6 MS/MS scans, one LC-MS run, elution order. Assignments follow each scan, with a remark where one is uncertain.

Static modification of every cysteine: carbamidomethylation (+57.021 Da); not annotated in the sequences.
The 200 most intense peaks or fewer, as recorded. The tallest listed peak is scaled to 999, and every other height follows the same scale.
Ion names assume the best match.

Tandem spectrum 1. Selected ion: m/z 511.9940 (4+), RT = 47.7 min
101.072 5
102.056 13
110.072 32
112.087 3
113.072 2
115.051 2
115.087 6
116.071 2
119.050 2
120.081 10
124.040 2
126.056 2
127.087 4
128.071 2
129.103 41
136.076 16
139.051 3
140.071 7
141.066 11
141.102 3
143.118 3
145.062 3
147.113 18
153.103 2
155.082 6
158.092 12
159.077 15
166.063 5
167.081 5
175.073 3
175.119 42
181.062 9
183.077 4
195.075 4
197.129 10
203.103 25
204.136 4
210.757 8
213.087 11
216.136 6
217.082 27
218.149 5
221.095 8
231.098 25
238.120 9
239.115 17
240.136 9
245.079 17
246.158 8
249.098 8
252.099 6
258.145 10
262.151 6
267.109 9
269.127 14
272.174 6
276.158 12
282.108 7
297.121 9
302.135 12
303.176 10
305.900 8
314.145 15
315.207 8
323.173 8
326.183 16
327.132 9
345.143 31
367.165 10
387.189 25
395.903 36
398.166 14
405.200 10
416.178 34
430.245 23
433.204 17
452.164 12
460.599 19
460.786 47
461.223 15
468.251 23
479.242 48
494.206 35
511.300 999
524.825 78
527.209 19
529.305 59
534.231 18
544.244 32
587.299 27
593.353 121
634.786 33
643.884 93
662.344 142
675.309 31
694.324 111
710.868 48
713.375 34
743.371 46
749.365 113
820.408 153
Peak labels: 101.072 imm Q, 102.056 imm E, 110.072 imm H, 129.103 y1-18, 141.066 internal AS-18, 147.113 y1, 159.077 internal AS, 203.103 y3^2+, 213.087 b2-18, 216.136 internal SK, 231.098 b2, 239.115 internal EH-28, 249.098 internal EH-18, 258.145 y2-18, 267.109 internal EH, 276.158 y2, 302.135 internal TEA, 314.145 internal NAQ, 327.132 b3-18, 345.143 b3, 387.189 y3-18, 398.166 b4-18, 405.200 y3, 416.178 b4, 479.242 y8^2+, 527.209 b5-17, 534.231 y4, 544.244 b5, 634.786 y11-18^2+, 662.344 y5, 694.324 y12^2+, 749.365 y6, 820.408 y7
Sequences that fit:
1) TENAQITEAEHASKEEEK as its M+1 isotope, 99%
Chemical formula: C83H134N24O36
From protein: Family A protein (TGRH88_065510, A0A7J6JX15)

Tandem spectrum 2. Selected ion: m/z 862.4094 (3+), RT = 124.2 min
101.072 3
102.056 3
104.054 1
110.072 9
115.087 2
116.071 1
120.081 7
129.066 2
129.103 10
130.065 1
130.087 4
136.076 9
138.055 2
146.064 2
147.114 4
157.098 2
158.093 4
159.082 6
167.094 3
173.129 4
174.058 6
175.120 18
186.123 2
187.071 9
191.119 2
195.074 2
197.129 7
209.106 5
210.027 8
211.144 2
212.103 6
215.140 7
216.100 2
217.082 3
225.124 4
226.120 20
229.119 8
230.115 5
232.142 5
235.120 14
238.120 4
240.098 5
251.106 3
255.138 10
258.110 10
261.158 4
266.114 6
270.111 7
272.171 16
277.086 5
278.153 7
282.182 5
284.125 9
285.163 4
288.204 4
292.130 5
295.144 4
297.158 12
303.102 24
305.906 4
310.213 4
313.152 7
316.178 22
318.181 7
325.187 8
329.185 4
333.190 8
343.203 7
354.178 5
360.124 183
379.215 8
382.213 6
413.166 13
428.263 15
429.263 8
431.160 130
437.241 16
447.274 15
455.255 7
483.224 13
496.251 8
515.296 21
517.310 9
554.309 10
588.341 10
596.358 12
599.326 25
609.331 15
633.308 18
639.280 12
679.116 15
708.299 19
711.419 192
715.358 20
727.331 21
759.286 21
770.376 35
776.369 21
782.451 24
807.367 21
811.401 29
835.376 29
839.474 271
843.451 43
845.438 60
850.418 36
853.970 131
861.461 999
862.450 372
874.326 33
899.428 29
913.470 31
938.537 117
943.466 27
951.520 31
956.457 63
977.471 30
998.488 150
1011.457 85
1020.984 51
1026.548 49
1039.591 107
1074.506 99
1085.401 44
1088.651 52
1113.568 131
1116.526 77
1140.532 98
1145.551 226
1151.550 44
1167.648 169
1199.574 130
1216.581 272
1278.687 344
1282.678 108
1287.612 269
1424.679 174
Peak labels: 101.072 a1, 102.056 imm E, 110.072 imm H, 120.081 imm F, 136.076 imm Y, 158.093 y1-17, 175.120 y1, 212.103 b2-18, 230.115 b2, 232.142 y2, 284.125 b3-17, 318.181 internal LFG, 379.215 y3, 413.166 b4-17, 1011.457 y19-18^2+, 1074.506 y9, 1140.532 b11-18, 1145.551 y10, 1216.581 y11, 1287.612 y12, 1424.679 y13
Sequences that fit:
1) QTAELQDESGVHAAAGCTYTLFGR as its M+3 isotope, 75%

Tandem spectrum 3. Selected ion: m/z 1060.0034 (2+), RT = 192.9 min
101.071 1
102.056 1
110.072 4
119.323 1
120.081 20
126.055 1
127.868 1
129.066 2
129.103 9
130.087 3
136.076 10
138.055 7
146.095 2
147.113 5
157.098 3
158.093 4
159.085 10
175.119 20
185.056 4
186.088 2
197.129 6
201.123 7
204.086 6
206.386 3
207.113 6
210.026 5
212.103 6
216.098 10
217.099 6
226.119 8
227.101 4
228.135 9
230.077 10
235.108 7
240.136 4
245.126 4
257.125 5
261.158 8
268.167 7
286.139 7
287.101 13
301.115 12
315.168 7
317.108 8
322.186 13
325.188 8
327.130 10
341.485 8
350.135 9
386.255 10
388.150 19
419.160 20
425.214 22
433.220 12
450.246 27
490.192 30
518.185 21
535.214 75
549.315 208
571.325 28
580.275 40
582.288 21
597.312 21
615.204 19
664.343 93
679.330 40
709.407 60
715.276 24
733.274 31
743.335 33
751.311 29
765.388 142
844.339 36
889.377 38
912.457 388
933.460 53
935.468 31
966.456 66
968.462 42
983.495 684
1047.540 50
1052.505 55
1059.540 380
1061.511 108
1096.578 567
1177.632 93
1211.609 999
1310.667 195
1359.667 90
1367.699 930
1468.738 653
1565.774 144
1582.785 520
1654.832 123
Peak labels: 101.071 imm Q, 120.081 imm F, 129.103 internal GV-28, 157.098 internal GV, 158.093 y1-17, 175.119 y1, 186.088 internal NA, 207.113 a2, 216.098 internal NT, 217.099 b2-18, 228.135 internal VQ, 230.077 internal DN, 235.108 b2, 301.115 internal DNA, 317.108 internal SDN, 322.186 y2, 350.135 b3, 433.220 y3-17, 450.246 y3, 518.185 b5-17, 535.214 b5, 549.315 y4, 664.343 y5, 733.274 b7-17, 765.388 y6, 889.377 b9-17, 912.457 y7, 966.456 y8-17, 983.495 y8, 1096.578 y9, 1211.609 y10, 1310.667 y11, 1367.699 y12, 1468.738 y13, 1565.774 y14-17, 1582.785 y14
Sequences that fit:
1) FSDNANTGVDIAFTDVQFR as its M+2 isotope, 98%
Chemical formula: C93H137N25O32
From protein: ATP-binding cassette protein subfamily B member 1 (BN1205_074080, A0A0F7V2P0)

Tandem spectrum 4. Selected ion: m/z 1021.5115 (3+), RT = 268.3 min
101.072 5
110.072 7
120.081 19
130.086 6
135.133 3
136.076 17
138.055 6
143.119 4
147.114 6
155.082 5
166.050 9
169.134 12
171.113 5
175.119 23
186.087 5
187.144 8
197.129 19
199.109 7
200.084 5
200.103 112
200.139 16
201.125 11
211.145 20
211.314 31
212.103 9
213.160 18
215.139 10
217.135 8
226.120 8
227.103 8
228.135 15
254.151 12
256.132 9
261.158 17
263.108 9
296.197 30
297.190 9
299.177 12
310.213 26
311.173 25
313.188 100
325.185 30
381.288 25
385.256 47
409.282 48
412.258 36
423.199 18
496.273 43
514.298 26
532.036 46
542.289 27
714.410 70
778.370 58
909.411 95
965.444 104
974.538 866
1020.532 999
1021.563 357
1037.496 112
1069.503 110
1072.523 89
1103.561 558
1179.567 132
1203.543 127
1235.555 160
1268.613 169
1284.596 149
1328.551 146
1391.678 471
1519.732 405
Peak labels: 101.072 imm Q, 120.081 imm F, 136.076 imm Y, 175.119 y1, 187.144 internal TL-28, 197.129 internal TL-18, 199.109 internal EP-28, 200.103 b2, 201.125 internal TV, 211.145 internal PI, 213.160 internal IV, 215.139 internal TL, 227.103 internal EP, 313.188 b3, 385.256 y3, 412.258 b4, 514.298 y4, 714.410 y6, 974.538 y8, 1103.561 y9, 1268.613 y21^2+, 1391.678 y11
Sequences that fit:
1) AQIVLN(deam)TLAAM(ox)FSEYCKEPYTVEPIR as its M+2 isotope, 75%
2) AQIVLNTLAAM(ox)FSEYCKEPYTVEPIR as its M+3 isotope, 15%
Either deamidation, or the instrument picked a heavier isotope.
From protein: phenylalanine--tRNA ligase (TGRH88_048350, A0A7J6JV48)

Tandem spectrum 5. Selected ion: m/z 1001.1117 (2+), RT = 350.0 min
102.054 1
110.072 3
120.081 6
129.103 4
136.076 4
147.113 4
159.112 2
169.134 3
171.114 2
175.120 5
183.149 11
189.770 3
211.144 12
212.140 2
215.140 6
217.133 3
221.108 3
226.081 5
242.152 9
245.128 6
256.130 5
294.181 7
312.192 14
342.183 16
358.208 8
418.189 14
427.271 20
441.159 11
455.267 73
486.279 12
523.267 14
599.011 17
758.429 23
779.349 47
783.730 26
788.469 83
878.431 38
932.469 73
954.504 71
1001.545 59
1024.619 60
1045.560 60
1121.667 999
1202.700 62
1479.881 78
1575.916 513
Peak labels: 120.081 imm F, 175.120 y1, 183.149 internal IP-28, 211.144 internal IP, 215.140 b2, 217.133 internal PF-28, 245.128 internal PF, 256.130 internal PSA, 294.181 b3-18, 312.192 b3, 342.183 internal PPF, 455.267 internal LPPF, 788.469 y15^2+, 1024.619 y10, 1121.667 y11, 1575.916 y15
Sequences that fit:
1) TIPLPPFLPPSALPASLLR as its M+1 isotope, 60%

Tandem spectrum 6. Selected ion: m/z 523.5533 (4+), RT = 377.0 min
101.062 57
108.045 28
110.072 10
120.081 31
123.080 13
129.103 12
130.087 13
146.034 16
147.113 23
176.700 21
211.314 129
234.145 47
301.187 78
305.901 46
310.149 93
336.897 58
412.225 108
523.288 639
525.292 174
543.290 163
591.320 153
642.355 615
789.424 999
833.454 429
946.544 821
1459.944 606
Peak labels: 110.072 imm H, 120.081 imm F, 129.103 y1-18, 130.087 y1-17, 147.113 y1, 301.187 y3, 310.149 b3, 412.225 y4-17, 543.290 y5, 591.320 b6, 642.355 y6, 789.424 y7, 833.454 b8, 946.544 b9
Sequences that fit:
1) TAHAPLIELLQIFVNQGPK as its M+2 isotope, 99%
Chemical formula: C97H157N25O26
From protein: Eukaryotic translation initiation factor 3 subunit M (BN1205_006590, B9PQ71)

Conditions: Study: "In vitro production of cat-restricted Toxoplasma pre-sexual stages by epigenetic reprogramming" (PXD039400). Species in the dataset: Homo sapiens and Toxoplasma gondii RH. Conditions of this sample: strain: RH AP2XII-1 mAID / AP2XI-2 mAID; material: infected human foreskin fibroblast cells; genotype: AP2XII-1 and AP2XI-2 conditional double knockdown (auxin-inducible degron); treatment: indole-3-acetic acid (AP2 depletion); time: 48 h; medium: DMEM with 10% fetal bovine serum. Digestion was done with trypsin. Instrument = Q Exactive HF.